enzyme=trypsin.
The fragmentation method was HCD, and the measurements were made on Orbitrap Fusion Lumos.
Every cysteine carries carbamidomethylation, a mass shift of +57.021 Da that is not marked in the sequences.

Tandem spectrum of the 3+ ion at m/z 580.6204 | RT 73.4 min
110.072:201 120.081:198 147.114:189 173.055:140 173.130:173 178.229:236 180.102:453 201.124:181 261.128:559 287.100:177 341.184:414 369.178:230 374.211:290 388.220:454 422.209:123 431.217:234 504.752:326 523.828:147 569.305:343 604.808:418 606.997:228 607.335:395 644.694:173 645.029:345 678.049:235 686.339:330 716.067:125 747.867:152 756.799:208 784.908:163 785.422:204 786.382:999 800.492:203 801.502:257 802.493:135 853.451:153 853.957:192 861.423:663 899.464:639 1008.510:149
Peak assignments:
110.072 → H immonium
120.081 → F immonium
147.114 → y1
341.184 → a4
369.178 → b4
422.209 → y7-H2O^2
431.217 → y7^2
504.752 → y8^2
604.808 → y10^2
686.339 → y11^2
861.423 → y7
Match: [-17.0265]-QGSLYSLFPDHHVEK [90%]
Modifications: cyclisation to pyroglutamate on the N-terminus; Elemental formula: C80H114N20O24; Calculated monoisotopic mass: 1738.8315 Da; Precursor error: +4.5 ppm; Matched intensity: 29%; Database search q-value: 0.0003; Observed mass: 1738.839 Da; Stretches of unproven order: Q1-L4, S6-L7, P9-E14
Likely interfering peptide: IM[+15.9949]LPWDPSGK/2 at m/z 580.30, with b2 261.128, b3 374.211, y4 388.220, y7 786.382, y8 899.464